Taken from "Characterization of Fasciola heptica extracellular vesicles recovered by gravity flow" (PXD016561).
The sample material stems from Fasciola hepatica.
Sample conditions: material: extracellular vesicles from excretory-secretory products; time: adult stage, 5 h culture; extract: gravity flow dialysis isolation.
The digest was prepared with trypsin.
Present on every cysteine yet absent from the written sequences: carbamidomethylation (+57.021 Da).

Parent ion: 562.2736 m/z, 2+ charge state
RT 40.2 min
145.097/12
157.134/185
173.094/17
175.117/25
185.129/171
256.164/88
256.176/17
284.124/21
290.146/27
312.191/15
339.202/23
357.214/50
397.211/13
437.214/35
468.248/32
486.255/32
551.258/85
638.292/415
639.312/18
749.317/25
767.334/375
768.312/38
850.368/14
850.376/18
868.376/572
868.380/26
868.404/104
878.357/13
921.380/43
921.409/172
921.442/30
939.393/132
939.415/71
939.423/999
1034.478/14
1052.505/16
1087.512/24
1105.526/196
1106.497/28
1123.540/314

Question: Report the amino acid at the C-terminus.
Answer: Arginine (R).

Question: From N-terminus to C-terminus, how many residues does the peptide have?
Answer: 10 residues in total.

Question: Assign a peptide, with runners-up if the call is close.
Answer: ALATESNFDR [almost certain]

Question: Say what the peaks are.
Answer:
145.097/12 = none
157.134/185 = a2
173.094/17 = none
175.117/25 = y1
185.129/171 = b2
256.164/88 = b3
256.176/17 = none
284.124/21 = none
290.146/27 = y2
312.191/15 = none
339.202/23 = b4-18
357.214/50 = b4
397.211/13 = none
437.214/35 = y3
468.248/32 = b5-18
486.255/32 = b5
551.258/85 = y4
638.292/415 = y5
639.312/18 = none
749.317/25 = y6-18
767.334/375 = y6
768.312/38 = none
850.368/14 = y7-18
850.376/18 = none
868.376/572 = none
868.380/26 = y7
868.404/104 = none
878.357/13 = none
921.380/43 = none
921.409/172 = y8-18
921.442/30 = none
939.393/132 = none
939.415/71 = y8
939.423/999 = none
1034.478/14 = y9-18
1052.505/16 = y9
1087.512/24 = none
1105.526/196 = none
1106.497/28 = none
1123.540/314 = prec

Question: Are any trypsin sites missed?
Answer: None present.

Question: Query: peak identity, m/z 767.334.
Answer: That peak, m/z 767.334, is y6: the last 6 residues (ESNFDR), charge 1+.